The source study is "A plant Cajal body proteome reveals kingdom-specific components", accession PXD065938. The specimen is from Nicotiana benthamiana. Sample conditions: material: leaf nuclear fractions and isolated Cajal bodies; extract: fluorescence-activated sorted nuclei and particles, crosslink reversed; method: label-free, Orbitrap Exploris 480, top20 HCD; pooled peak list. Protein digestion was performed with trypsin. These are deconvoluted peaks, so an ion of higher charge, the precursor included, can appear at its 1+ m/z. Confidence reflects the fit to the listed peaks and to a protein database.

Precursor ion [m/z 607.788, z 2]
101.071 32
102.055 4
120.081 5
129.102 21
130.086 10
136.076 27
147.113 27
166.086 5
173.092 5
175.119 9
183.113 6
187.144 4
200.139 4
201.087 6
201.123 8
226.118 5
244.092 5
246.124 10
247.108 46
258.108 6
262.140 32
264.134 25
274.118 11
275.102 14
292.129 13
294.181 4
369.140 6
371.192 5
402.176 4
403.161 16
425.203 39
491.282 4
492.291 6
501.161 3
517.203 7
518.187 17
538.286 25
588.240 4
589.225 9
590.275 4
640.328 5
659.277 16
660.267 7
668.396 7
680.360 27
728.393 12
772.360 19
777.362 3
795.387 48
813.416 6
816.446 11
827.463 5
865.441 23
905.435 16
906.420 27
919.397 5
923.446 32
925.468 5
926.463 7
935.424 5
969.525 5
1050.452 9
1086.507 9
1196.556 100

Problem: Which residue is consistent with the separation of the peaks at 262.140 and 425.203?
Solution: Here the gap is 163.063, a match for tyrosine (Y) with its residue mass of 163.063.

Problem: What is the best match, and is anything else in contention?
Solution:
1) QYQDAALYDK (almost certain)

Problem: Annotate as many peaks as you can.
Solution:
y1: 147.113
y2: 262.140
y3: 425.203
y4: 538.286
y6: 680.360
y7: 795.387
y8: 923.446
y9: 1086.507
b2: 292.129
y1-18: 129.102
y1-17: 130.086
y8-18: 905.435
y8-17: 906.420
b2-18: 274.118
b2-17: 275.102
b3-18: 402.176
b3-17: 403.161
b4-18: 517.203
b4-17: 518.187
b5-18: 588.240
b5-17: 589.225
b6-18: 659.277
b6-17: 660.267
b7-18: 772.360
b8-18: 935.424
b9-18: 1050.452
a1: 101.071
a2: 264.134
internal QD: 244.092
internal DAA: 258.108
internal DAAL: 371.192
imm Y: 136.076

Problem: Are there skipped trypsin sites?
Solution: No.

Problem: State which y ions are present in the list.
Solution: y1, y2, y3, y4, y6, y7, y8 and y9.